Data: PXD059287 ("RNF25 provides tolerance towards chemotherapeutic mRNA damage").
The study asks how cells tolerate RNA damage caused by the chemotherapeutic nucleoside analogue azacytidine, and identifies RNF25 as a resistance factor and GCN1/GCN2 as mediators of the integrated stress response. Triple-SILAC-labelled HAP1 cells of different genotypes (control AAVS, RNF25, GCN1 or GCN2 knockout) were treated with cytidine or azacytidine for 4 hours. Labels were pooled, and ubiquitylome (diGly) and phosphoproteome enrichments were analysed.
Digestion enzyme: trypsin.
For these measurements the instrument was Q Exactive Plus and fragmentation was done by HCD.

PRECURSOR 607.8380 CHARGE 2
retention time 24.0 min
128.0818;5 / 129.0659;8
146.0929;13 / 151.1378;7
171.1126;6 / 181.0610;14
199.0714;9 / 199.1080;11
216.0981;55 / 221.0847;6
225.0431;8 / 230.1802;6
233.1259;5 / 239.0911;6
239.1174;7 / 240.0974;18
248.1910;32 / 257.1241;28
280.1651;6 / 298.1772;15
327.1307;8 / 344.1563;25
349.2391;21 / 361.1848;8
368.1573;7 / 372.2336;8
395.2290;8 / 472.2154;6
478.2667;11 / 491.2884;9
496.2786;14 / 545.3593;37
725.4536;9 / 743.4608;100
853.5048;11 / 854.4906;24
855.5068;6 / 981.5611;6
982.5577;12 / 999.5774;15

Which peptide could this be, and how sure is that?
#1 SQQQPTPVTPK(+4.03)	99%

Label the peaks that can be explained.
y1 +K(+4.03) 151.1378
y2 +P 248.1910
y3 +T 349.2391
y5 +PV 545.3593
y7 +PT 743.4608
y7(2+) 372.2336
y9 +QQ 999.5774
b2 +SQ 216.0981
b3 +Q 344.1563
b4 +Q 472.2154
y2-18 230.1802
y7-18 725.4536
y8-18 853.5048
y8-17 854.4906
y9-18 981.5611
y9-17 982.5577
y9-18(2+) 491.2884
b2-17 199.0714
b3-17 327.1307
internal PT-28 171.1126
internal PT 199.1080
internal QQ 257.1241
internal TPV-18 280.1651
internal TPV 298.1772
internal PTPV 395.2290
internal PTPVT 496.2786

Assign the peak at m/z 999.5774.
m/z 999.5774: y9, the last 9 residues (QQPTPVTPK), charge 1+.